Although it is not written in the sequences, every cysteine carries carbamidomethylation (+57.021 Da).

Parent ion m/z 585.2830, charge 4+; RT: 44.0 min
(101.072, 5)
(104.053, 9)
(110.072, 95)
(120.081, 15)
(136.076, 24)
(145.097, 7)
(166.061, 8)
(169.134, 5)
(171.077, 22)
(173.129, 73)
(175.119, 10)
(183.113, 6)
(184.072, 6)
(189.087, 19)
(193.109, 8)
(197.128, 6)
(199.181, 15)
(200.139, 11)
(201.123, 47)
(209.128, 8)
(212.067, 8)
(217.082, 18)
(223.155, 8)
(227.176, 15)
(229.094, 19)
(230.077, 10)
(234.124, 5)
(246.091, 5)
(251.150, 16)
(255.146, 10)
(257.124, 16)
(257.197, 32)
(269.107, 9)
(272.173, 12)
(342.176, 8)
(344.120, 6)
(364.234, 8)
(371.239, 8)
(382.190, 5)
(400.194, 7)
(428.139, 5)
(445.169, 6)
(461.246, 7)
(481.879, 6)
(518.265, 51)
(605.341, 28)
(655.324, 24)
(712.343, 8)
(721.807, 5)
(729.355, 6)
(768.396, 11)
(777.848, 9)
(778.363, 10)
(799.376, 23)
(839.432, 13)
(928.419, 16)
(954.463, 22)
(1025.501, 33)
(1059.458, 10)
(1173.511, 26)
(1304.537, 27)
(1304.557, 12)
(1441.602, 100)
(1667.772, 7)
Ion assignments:
175.119: y1 +R
461.246: y5
518.265: y6 +G
655.324: y7 +H
712.343: y8 +G
799.376: y9 +S
400.194: y9^2
928.419: y10 +E
1059.458: y11 +M
1173.511: y12 +N
1304.537: y13 +M
1441.602: y14 +H
777.848: y15^2 +L
1667.772: y16 +I
217.082: b2 +TD
445.169: b4 +NN
428.139: b4-17
189.087: a2
199.181: int IL-28
223.155: int LH-28
227.176: int IL
229.094: int NN
230.077: int DN
246.091: int MN
251.150: int LH
269.107: int HM
342.176: int NNI
344.120: int DNN
364.234: int ILH
382.190: int LHM
104.053: Imm-M
110.072: Imm-H
Peptide call: TDNNILILHMNMESGHGGATGR
Probability correct: 0.99
Formula: C95H156N32O33S2
Explained intensity: 55%
Backbone bonds with an ion: 15 of 21
Precursor neutral mass: 2337.103 Da
Further peaks fit a co-eluting peptide: SLVTSDKADAYSFVPR [z=3] - b2 201.123, y2 272.173, y3 371.239, y5 605.341, y8 954.463, y9 1025.501

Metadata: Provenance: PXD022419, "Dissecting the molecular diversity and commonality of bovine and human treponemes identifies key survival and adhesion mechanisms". Experimental condition: organism: Treponema pedis; material: cell pellet. Protease: trypsin. For these measurements the instrument was Q Exactive.